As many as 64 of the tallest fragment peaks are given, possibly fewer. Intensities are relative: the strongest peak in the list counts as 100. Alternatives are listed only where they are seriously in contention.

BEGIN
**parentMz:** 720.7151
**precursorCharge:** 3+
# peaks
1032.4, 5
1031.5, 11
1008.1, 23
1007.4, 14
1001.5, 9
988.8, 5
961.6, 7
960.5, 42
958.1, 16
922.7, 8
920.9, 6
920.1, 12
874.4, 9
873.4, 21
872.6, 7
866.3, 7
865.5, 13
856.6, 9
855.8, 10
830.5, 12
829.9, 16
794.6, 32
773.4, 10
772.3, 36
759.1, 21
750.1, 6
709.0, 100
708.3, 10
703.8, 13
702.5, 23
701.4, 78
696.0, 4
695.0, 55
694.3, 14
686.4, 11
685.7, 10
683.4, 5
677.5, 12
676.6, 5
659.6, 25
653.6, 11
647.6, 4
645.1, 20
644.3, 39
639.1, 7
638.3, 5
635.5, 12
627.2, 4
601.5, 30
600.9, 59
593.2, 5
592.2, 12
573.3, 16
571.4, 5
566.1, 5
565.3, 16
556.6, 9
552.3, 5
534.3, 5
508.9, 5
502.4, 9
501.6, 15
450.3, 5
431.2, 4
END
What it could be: {"LAHKGPNPGEQASTAGAAANAVK": "99%"}
Modified residues: none; Theoretical neutral mass: 2159.1083 Da; Precursor error: +7.0 ppm; Matched intensity: 61%; Backbone bonds with an ion: 17 of 22; From protein: F1F0-ATPase inhibitor protein (Os09g0568900, A3C1N9); Protein positions: 51-73; Neutral mass: 2159.123 Da
Identified fragments: y4 at 431.2 | b4 at 450.3 | b11²⁺ at 565.3 | y6 at 573.3 | b12²⁺ at 600.9 | y7 at 644.3 | y14²⁺ at 645.1 | y21³⁺ at 659.6 | b14²⁺ at 695.0 | y8 at 701.4 | y8 iso1 at 702.5 | b16²⁺ at 759.1 | y9 at 772.3 | y9 iso1 at 773.4 | b17²⁺ at 794.6 | b18²⁺ at 829.9 | b19²⁺ at 865.5 | b9 at 872.6 | y10 at 873.4 | y10 iso1 at 874.4 | y20²⁺ at 920.1 | b20²⁺ at 922.7 | b21²⁺ at 958.1 | y11 at 960.5 | y11 iso1 at 961.6 | b10 at 1001.5 | b22²⁺ at 1007.4 | y12 at 1031.5 | y12 iso1 at 1032.4

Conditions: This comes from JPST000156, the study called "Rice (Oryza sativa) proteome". The sample was sourced from Oryza sativa. Conditions of this sample: material: undifferentiated cultured cells; extract: tryptic digest; fraction: IEF fraction 5. The protein sample was treated with trypsin for digestion. The mass spectrometer used for acquisition was LTQ Orbitrap. Expect fragment mass errors of up to 0.5 m/z.